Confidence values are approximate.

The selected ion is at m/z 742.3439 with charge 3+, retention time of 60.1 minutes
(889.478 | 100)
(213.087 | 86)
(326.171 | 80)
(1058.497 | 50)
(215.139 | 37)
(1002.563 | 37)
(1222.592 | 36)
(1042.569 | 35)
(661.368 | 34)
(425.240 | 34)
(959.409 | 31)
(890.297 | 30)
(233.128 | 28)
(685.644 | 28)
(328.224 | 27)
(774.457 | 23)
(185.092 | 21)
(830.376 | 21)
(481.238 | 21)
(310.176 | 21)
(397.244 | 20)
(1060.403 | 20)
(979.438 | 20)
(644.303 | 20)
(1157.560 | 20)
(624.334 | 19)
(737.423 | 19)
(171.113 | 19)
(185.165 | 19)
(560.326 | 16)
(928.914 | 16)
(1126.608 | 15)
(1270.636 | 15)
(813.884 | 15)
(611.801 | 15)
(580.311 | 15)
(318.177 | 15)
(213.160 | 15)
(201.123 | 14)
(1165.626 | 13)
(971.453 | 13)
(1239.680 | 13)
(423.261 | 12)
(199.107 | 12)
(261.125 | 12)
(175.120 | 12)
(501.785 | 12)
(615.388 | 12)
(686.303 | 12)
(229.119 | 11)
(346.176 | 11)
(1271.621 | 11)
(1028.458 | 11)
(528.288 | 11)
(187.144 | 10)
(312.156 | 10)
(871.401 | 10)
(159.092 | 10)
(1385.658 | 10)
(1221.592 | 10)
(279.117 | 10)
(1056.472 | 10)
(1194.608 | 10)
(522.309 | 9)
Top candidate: LGPTDDSGDSDYIDITHLYK
Estimated probability: 99%
Other contenders: n/a
PTMs: none; Precursor error: -3.3 ppm; Share of listed intensity explained: 29%; Bonds covered: 14 of 19; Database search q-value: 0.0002; From protein: Transglutaminase-like domain-containing protein (PSYICH_LOCUS9563, A0A9P0CZB0); Protein's organism: Psylliodes chrysocephalus; Observed mass: 2224.010 Da; Stretches of unproven order: G8-D11, T16-H17, Y19-K20
Peak assignments: 171.113: b2, 310.176: y2, 423.261: y3, 501.785: y8^2, 661.368: y5, 685.644: y18^3, 686.303: b7, 774.457: y6, 813.884: y14^2, 871.401: y15^2, 889.478: y7, 928.914: y16^2, 979.438: y17^2, 1002.563: y8, 1056.472: y19^2, 1060.403: b11, 1165.626: y9

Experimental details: Taxonomy: Psylliodes chrysocephalus. Sample details: material: whole body, adult females (pool of 4). Protease for the digest: trypsin. Instrument: Q Exactive; fragmentation: HCD.